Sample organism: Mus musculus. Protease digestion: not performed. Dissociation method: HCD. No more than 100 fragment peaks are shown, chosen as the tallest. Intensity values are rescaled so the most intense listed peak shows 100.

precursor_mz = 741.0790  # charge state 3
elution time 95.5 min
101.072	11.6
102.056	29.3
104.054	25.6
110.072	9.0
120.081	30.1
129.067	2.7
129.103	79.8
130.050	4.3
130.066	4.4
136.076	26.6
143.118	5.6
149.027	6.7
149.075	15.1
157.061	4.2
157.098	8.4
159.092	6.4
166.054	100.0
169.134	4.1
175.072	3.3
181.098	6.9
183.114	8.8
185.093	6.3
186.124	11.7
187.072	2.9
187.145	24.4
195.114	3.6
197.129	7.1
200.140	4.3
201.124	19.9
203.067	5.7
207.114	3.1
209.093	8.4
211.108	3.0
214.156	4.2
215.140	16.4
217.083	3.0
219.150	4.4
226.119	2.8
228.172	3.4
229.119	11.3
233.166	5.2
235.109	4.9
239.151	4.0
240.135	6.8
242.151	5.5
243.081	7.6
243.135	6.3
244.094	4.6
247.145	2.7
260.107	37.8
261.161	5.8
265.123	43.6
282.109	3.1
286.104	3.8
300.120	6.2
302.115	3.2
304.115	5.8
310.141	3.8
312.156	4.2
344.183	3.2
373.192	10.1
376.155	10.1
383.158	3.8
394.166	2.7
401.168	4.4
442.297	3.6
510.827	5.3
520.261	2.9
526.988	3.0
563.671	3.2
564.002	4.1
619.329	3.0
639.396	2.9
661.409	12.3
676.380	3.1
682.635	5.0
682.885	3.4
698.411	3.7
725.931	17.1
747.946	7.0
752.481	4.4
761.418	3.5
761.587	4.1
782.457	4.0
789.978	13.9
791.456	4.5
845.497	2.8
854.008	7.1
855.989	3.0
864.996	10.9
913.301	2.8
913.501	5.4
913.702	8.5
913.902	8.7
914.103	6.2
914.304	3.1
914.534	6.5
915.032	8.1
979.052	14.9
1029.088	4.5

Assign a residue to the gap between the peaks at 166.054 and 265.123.
Between the peaks lies a gap of 99.069, matching valine (V), for which the residue mass is 99.068.

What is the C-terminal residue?
Methionine, symbol M.

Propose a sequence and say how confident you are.
(ac)-AGRKLALKTIDWVSFVEVM(ox)
Confidence in the match: 99%
Competing matches: none

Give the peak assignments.
y1 at 166.05, y2 at 265.12, Imm-F at 120.08, Imm-E at 102.06, Imm-M at 104.05, y2-CH4SO at 201.12, b17++ at 979.05, b15++ at 865.00, y3-H2O at 376.16, b16++ M+1 at 915.03, b13++ at 747.95, b16++ at 914.53, Imm-W at 159.09, b14++ at 791.46, b7 at 752.48, b14-H2O++ at 782.46, b12++ at 698.41, b15-H2O++ at 855.99, int(WVSF) at 520.26, b6 at 639.40, y3 at 394.17

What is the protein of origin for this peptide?
ATP synthase peripheral stalk subunit d, mitochondrial (Atp5pd, Q9DCX2), residues 2 to 20.

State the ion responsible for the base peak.
Ion y1 is the peak at m/z 166.054: the last residue (M), charge 1+.

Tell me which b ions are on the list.
b6, b7, b12, b13, b14, b15, b16 and b17.

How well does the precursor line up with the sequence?
The calculated m/z comes out at 741.0732, for an error of +7.9 ppm.